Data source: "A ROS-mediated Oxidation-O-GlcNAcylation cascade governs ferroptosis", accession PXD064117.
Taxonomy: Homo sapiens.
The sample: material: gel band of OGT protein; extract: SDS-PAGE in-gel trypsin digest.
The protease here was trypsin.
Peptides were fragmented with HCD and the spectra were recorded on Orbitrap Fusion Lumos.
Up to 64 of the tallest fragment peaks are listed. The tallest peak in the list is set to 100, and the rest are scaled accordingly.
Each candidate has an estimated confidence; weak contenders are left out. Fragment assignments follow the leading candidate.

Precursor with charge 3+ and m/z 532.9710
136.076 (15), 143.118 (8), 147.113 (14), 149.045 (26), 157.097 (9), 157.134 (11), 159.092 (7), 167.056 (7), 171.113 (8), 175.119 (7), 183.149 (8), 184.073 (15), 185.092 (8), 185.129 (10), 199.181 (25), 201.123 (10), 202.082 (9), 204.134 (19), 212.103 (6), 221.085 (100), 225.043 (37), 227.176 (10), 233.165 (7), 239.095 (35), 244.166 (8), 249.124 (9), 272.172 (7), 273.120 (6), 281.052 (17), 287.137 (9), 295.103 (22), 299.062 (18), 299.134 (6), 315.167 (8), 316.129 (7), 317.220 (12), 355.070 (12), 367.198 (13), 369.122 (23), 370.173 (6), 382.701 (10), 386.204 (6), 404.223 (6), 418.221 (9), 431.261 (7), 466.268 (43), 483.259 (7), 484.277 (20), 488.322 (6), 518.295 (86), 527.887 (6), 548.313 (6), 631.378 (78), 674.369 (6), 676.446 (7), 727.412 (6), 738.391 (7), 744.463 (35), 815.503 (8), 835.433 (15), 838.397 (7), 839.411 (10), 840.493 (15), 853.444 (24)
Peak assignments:
147.113: y(1)
157.097: a(2)
184.073: internal GGS-H2O
185.092: b(2)
202.082: internal GGS
204.134: y(2)
212.103: internal PGG
273.120: internal GGSA
299.134: internal PGGS
315.167: internal ISN
317.220: y(3)
367.198: b(4)-H2O
370.173: internal PGGSA
431.261: y(4)
466.268: b(5)-H2O
483.259: internal PGGSAL
484.277: b(5)
518.295: y(5)
548.313: y(12)-H2O 2+
631.378: y(6)
744.463: y(7)
815.503: y(8)
835.433: b(10)-H2O
853.444: b(10)
Proposed sequence: SPISVPGGSALISNLGK
P(correct): 0.99
Modified residues: none | Formula: C70H121N19O23 | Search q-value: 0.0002 | Neutral mass: 1595.891 Da | Stretches of unproven order: S1-P2, I3-V5, P6-S9